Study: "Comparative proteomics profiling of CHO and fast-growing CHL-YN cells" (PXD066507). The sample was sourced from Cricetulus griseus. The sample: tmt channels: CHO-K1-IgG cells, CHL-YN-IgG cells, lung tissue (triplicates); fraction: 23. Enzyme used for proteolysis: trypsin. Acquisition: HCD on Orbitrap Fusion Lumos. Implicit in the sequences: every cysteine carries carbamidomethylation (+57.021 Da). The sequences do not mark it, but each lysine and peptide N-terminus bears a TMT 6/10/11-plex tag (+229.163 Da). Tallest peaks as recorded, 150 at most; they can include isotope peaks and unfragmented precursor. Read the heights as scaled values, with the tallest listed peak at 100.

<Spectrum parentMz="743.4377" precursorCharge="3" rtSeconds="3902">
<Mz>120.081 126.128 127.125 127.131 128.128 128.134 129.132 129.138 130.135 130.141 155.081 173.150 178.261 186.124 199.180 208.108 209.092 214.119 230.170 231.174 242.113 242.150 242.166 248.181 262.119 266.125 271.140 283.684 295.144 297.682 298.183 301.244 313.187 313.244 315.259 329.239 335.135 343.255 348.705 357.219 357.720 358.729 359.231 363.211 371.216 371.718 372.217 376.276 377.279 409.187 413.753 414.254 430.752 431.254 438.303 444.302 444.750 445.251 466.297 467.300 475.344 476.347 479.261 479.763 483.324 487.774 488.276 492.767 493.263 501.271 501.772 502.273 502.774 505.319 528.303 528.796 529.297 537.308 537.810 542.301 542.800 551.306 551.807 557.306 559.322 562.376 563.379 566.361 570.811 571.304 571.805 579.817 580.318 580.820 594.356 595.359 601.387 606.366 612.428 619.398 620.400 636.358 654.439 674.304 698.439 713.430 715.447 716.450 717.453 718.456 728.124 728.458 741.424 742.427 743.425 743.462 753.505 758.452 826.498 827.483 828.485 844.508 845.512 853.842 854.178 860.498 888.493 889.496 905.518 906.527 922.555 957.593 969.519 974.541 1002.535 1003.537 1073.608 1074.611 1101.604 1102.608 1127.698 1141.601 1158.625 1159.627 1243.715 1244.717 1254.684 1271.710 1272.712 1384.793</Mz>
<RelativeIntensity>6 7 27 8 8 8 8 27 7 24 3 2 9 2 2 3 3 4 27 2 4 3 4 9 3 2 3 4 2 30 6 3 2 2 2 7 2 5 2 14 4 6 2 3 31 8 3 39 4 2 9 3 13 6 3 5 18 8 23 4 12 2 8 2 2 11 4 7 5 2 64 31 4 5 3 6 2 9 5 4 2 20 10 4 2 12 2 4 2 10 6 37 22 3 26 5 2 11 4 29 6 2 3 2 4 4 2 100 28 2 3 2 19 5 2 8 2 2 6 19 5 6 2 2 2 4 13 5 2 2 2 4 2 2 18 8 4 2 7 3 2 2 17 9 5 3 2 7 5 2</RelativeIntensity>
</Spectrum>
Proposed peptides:
#1 VHQFFNVGLIQPGSVK [99%]
Chemical formula: C99[13C]8H168N24[15N]2O25; Monoisotopic mass: 2227.2883 Da; Share of listed intensity explained: 83%; Backbone bonds with an ion: 15 of 15; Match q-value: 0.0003; Order not fixed by the main ion series: none
Annotation:
* 120.081 = imm(F)
* 126.128 = tag reporter
* 127.125 = tag reporter
* 127.131 = tag reporter
* 128.128 = tag reporter
* 128.134 = tag reporter
* 129.132 = tag reporter
* 129.138 = tag reporter
* 130.135 = tag reporter
* 130.141 = tag reporter
* 155.081 = PG internal
* 186.124 = NV-CO internal
* 214.119 = NV internal
* 230.170 = cleaved tag
* 231.174 = cleaved tag 13C
* 242.113 = PGS internal
* 242.150 = IQ internal
* 262.119 = FN internal
* 266.125 = HQ internal
* 271.140 = NVG internal
* 295.144 = FF internal
* 297.682 = b3++
* 298.183 = b3++ 13C
* 301.244 = a1
* 329.239 = b1
* 358.729 = y5++
* 359.231 = y5++ 13C
* 371.216 = b4++
* 371.718 = b4++ 13C
* 372.217 = b4++ 13C2
* 376.276 = y1
* 377.279 = y1 13C
* 409.187 = FFN internal
* 413.753 = y6-H2O++
* 414.254 = y6-H2O++ 13C
* 438.303 = a2
* 444.750 = b5++
* 445.251 = b5++ 13C
* 466.297 = b2
* 467.300 = b2 13C
* 475.344 = y2
* 476.347 = y2 13C
* 492.767 = b6-H2O++
* 493.263 = b6-NH3++
* 501.772 = b6++
* 502.273 = b6++ 13C
* 502.774 = b6++ 13C2
* 542.301 = b7-H2O++
* 542.800 = b7-H2O++ 13C
* 551.306 = b7++
* 551.807 = b7++ 13C
* 562.376 = y3
* 563.379 = y3 13C
* 566.361 = a3
* 570.811 = b8-H2O++
* 571.304 = b8-NH3++
* 571.805 = b8-NH3++ 13C
* 579.817 = b8++
* 580.318 = b8++ 13C
* 580.820 = b8++ 13C2
* 594.356 = b3
* 595.359 = b3 13C
* 601.387 = y4-H2O
* 619.398 = y4
* 620.400 = y4 13C
* 636.358 = b9++
* 698.439 = y5-H2O
* 713.430 = a4
* 716.450 = y5
* 717.453 = y5 13C
* 718.456 = y5 13C2
* 741.424 = b4
* 742.427 = b4 13C
* 743.425 = b4 13C2
* 826.498 = y6-H2O
* 827.483 = y6-NH3
* 828.485 = y6-NH3 13C
* 844.508 = y6
* 845.512 = y6 13C
* 860.498 = a5
* 888.493 = b5
* 889.496 = b5 13C
* 957.593 = y7
* 974.541 = a6
* 1002.535 = b6
* 1003.537 = b6 13C
* 1073.608 = a7
* 1074.611 = a7 13C
* 1101.604 = b7
* 1102.608 = b7 13C
* 1127.698 = y9
* 1141.601 = b8-NH3
* 1158.625 = b8
* 1159.627 = b8 13C
* 1243.715 = a9
* 1244.717 = a9 13C
* 1254.684 = b9-NH3
* 1271.710 = b9
* 1272.712 = b9 13C
* 1384.793 = b10